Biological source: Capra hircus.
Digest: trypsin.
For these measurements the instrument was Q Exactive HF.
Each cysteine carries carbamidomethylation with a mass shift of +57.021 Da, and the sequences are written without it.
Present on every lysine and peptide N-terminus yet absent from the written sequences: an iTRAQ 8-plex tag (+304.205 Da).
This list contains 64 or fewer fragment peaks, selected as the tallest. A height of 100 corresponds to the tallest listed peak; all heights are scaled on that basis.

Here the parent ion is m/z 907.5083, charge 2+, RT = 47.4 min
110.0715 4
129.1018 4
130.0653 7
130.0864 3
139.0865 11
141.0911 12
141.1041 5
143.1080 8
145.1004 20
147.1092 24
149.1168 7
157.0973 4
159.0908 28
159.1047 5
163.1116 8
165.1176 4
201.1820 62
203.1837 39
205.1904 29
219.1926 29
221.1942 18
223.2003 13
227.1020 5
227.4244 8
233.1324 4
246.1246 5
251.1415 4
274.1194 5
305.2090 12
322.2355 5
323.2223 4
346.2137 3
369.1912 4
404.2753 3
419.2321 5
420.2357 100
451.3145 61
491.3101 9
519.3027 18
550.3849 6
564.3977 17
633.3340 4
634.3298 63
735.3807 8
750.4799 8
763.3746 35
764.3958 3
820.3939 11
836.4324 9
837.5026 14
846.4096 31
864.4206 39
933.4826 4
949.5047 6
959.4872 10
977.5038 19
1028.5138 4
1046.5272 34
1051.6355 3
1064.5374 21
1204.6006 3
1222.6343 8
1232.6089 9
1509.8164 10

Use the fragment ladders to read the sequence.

From precursor m/z 907.5083 and charge 2+, the neutral mass comes to 1813.002 Da.

Start at 19.018 (water plus a proton) and follow the y series from the C-terminus:
y1 451.3145: +432.2967 = K(+304.21)
y2 564.3977: +113.0832 = L/I
y3 750.4799: +186.0822 = W
y4 837.5026: +87.0227 = S
y6 1051.6355: +214.1329 = possibly L/I + T (order not shown)
From the final y ion to the full peptide (MH+): 762.37 = a gap (residues unknown)

From the N-terminus, the b series, with one proton (1.007) as its origin:
b1 420.2357: +419.2284 = D with the terminal +304.21
b2 519.3027: +99.0670 = V
b3 634.3298: +115.0271 = D
b4 763.3746: +129.0448 = E
b5 864.4206: +101.0460 = T
b6 977.5038: +113.0832 = L/I
b7 1064.5374: +87.0336 = S
From the last b ion to the whole peptide (MH+ - H2O): 731.46 = a gap (residues unknown)

Matched to DVDETISWIK, 1813.008 Da calc. Telling L from I takes more than these masses.

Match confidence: secure, 99%
Peak labels:
m/z 159.0908: W immonium
m/z 305.2090: tag ion
m/z 420.2357: b1
m/z 451.3145: y1
m/z 491.3101: a2
m/z 519.3027: b2
m/z 564.3977: y2
m/z 634.3298: b3
m/z 735.3807: a4
m/z 750.4799: y3
m/z 763.3746: b4
m/z 837.5026: y4
m/z 846.4096: b5-H2O
m/z 864.4206: b5
m/z 949.5047: a6
m/z 959.4872: b6-H2O
m/z 977.5038: b6
m/z 1046.5272: b7-H2O
m/z 1051.6355: y6
m/z 1064.5374: b7
m/z 1232.6089: b8-H2O